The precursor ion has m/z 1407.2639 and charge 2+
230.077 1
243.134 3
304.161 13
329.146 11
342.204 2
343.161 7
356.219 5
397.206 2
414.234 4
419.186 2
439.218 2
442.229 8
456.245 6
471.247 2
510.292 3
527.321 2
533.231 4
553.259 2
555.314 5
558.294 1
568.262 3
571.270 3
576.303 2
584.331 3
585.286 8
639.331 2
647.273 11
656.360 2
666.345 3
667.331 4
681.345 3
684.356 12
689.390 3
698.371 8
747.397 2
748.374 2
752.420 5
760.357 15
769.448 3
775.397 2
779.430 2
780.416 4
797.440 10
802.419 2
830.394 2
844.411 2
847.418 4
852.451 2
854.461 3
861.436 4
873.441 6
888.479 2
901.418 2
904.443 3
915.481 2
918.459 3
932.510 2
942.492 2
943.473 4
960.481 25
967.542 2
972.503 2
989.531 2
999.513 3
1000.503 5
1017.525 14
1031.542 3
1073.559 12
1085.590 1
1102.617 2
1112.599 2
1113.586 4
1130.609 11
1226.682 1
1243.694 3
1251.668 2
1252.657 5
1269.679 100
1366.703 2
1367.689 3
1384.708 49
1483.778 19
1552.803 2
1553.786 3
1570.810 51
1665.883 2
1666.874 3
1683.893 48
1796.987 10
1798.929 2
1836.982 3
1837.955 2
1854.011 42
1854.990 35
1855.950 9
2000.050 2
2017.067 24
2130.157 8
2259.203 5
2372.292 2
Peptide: VNDILELYGILSVDPVLSILNNDER
Conf.: secure
Mods: none; Formula: C125H205N31O42; Precursor mass error: +9.7 ppm; Bonds covered: 19 of 24; Protein match: Mini-chromosome maintenance complex-binding protein (MCMBP, Q9BTE3); Taxon: Homo sapiens; Precursor neutral mass: 2812.513 Da; Residues the ladder does not order: V1-D3, Y8-G9, P15-V16, E24-R25
Peaks accounted for: 304.161 -> y2, 419.186 -> y3, 533.231 -> y4, 647.273 -> y5, 760.357 -> y6, 873.441 -> y7, 960.481 -> y8, 1073.559 -> y9, 1269.679 -> y11, 1384.708 -> y12, 1483.778 -> y13, 1570.810 -> y14, 1683.893 -> y15, 1796.987 -> y16, 2017.067 -> y18, 2130.157 -> y19, 2259.203 -> y20, 2372.292 -> y21, 329.146 -> b3, 442.229 -> b4, 555.314 -> b5, 684.356 -> b6, 797.440 -> b7, 1017.525 -> b9, 1130.609 -> b10, 1243.694 -> b11, 1854.011 -> b17, 1251.668 -> y11-H2O, 1252.657 -> y11-NH3, 1366.703 -> y12-H2O, 1367.689 -> y12-NH3, 1552.803 -> y14-H2O, 1553.786 -> y14-NH3, 1665.883 -> y15-H2O, 1666.874 -> y15-NH3, 2000.050 -> y18-NH3, 666.345 -> b6-H2O, 667.331 -> b6-NH3, 779.430 -> b7-H2O, 780.416 -> b7-NH3, 942.492 -> b8-H2O, 943.473 -> b8-NH3, 999.513 -> b9-H2O, 1000.503 -> b9-NH3, 1112.599 -> b10-H2O, 1113.586 -> b10-NH3, 414.234 -> a4, 527.321 -> a5, 656.360 -> a6, 769.448 -> a7, 989.531 -> a9, 1102.617 -> a10, 230.077 -> ND internal, 243.134 -> LE internal, 342.204 -> DIL internal, 343.161 -> NDI internal, 356.219 -> ILE internal, 456.245 -> NDIL internal, 471.247 -> DILE internal

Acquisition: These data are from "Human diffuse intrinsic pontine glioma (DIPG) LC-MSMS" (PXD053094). In terms of species, the sample is from Homo sapiens. Sample conditions: material: anti-Flag immunoprecipitate from whole-cell lysate; extract: Flag affinity pull-down, SDS-PAGE gel bands. The digest was prepared with trypsin. MS instrument: Q Exactive HF | fragmentation: HCD.